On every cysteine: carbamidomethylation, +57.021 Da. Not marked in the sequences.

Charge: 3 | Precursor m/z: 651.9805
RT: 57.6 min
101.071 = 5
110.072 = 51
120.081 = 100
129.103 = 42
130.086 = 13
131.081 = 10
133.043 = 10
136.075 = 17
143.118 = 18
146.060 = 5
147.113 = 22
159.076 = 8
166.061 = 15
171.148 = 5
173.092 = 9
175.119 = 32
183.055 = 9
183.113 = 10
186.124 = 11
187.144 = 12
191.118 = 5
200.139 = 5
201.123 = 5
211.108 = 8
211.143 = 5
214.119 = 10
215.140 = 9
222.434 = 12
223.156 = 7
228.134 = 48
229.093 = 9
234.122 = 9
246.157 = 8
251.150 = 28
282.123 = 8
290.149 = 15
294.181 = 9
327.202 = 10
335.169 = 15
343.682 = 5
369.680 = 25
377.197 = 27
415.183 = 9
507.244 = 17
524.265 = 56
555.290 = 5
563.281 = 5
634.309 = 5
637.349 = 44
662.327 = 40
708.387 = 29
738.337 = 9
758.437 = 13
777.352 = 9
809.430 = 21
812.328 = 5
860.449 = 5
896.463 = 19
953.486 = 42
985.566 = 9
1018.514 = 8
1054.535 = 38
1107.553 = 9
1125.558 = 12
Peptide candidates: {"INVNNNCATGSTALFMAR": 0.99}
Elemental formula: C80H132N26O27S2
Mass error: +0.0 ppm
Bonds covered: 13 of 17
Organism: Homo sapiens
Neutral mass: 1952.920 Da
Peak labels: 175.119 is y1 | 246.157 is y2 | 377.197 is y3 | 524.265 is y4 | 637.349 is y5 | 708.387 is y6 | 809.430 is y7 | 896.463 is y8 | 953.486 is y9 | 1054.535 is y10 | 228.134 is b2 | 327.202 is b3 | 555.290 is b5 | 1107.553 is y11-H2O | 211.108 is b2-NH3 | 812.328 is b7-NH3 | 200.139 is a2 | 131.081 is TG-CO internal | 159.076 is TG internal | 173.092 is AT internal | 186.124 is NV-CO internal | 214.119 is NV internal | 229.093 is NN internal | 120.081 is F immonium | 133.043 is C(cam) immonium

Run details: The sample analysed here came from Homo sapiens. Sample conditions: material: liver tissue; method: LC-MS/MS, Q Exactive HF. Method used for fragmentation: HCD.